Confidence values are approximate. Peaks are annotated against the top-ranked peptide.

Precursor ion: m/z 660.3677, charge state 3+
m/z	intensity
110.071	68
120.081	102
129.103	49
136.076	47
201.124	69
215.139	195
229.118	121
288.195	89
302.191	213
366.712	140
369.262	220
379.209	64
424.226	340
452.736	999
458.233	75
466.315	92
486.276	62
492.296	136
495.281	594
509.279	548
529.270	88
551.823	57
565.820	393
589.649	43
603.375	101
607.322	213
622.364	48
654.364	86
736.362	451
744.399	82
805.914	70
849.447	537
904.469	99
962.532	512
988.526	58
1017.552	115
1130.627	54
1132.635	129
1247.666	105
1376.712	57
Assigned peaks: 110.071 [Imm-H] | 120.081 [b2-NH3++] | 201.124 [internal-DI-CO] | 229.118 [internal-DI] | 302.191 [b5++] | 366.712 [b6++] | 369.262 [b3] | 379.209 [y3] | 424.226 [b7++] | 452.736 [b8++] | 466.315 [b4] | 492.296 [y4] | 509.279 [b9++] | 565.820 [b10++] | 603.375 [b5] | 607.322 [y5] | 622.364 [b11++] | 654.364 [precursor-H2O+++] | 736.362 [y6] | 744.399 [b13++] | 805.914 [y14++] | 849.447 [y7] | 904.469 [b8] | 962.532 [y8] | 1017.552 [b9] | 1130.627 [b10] | 1132.635 [y10] | 1247.666 [y11] | 1376.712 [y12]
Best hit: RVIPHEDGILLEDIFGR
Est. probability: 0.45
Runners-up: RVIPHEDGLLLEDIFGR (0.45)

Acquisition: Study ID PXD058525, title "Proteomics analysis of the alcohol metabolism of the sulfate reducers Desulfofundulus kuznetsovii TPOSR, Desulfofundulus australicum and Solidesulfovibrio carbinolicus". Proteins were proteolysed with trypsin. Acquired on Orbitrap Exploris 480 with HCD.